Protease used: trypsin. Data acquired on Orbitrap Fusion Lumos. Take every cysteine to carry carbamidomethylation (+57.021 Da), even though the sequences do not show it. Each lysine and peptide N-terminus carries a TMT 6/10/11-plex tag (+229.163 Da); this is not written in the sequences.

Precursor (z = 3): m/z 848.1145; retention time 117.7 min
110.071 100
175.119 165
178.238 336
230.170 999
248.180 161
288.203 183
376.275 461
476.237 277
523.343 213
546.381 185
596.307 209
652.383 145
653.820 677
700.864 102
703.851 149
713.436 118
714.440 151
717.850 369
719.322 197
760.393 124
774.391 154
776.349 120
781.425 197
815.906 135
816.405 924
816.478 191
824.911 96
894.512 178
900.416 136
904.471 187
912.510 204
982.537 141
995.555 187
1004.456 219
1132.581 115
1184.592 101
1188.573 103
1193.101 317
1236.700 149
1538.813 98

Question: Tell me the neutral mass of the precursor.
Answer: It comes to 2541.322 Da, via (m/z − 1.00728) × 3.

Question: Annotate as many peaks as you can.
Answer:
  376.275 y1 +K
  523.343 y2 +F
  652.383 y3 +E
  781.425 y4 +E
  894.512 y5 +L
  995.555 y6 +T
  1236.700 y8 +QI
  912.510 y11(2+) +KDD
  476.237 b2 +MD
  719.322 b4 +QD
  596.307 b6(2+) +KD
  653.820 b7(2+) +D
  717.850 b8(2+) +Q
  774.391 b9(2+) +I
  824.911 b10(2+) +T
  815.906 b10-H2O(2+)
  816.405 b10-NH3(2+)
  230.170 tag ion

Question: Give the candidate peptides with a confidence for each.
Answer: MDQDKDDQITLEEFK
Posterior probability: 99%
Alternatives: none